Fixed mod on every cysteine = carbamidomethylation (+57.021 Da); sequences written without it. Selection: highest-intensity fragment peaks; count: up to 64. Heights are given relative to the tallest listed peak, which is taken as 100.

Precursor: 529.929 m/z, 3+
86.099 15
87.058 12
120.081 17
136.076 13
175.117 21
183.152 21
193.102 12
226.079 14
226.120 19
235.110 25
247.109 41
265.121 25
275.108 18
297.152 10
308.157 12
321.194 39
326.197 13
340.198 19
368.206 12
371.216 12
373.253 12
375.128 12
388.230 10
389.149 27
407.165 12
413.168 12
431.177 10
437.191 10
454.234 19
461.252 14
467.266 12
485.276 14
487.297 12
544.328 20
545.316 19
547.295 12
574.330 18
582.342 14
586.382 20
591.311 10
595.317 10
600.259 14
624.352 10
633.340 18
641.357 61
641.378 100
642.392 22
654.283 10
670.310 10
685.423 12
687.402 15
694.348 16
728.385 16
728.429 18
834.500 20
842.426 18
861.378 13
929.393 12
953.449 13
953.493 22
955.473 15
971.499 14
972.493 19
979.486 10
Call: EYNPIENSPGNVVR
Certainty: 0.99
Modifications: none
Formula: C68H106N20O24
Bonds covered: 7 of 13
Organism: Homo sapiens
Observed mass: 1586.765 Da
Ion assignments: immonium L/I (86.099); immonium Y (136.076); y1 (175.117); a2 (265.121); b2-18 (275.108); y6^2 (321.194); y3 (373.253); b3-18 (389.149); NPIE internal (454.234); y4 (487.297); y5 (544.328); y11^2 (591.311); b5-17 (600.259); y6-17 (624.352); y6 (641.378); b8-18 (929.393); y9-18 (953.493); y9 (971.499)

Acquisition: This sample is of Homo sapiens origin. Raw data were re-searched with three search engines and a combined score under target-decoy FDR control. Runs are repeated analyses of the same fibroblast line, with no experimental groups. Digestion protease: trypsin. The experiment used TripleTOF 5600 as its mass spectrometer.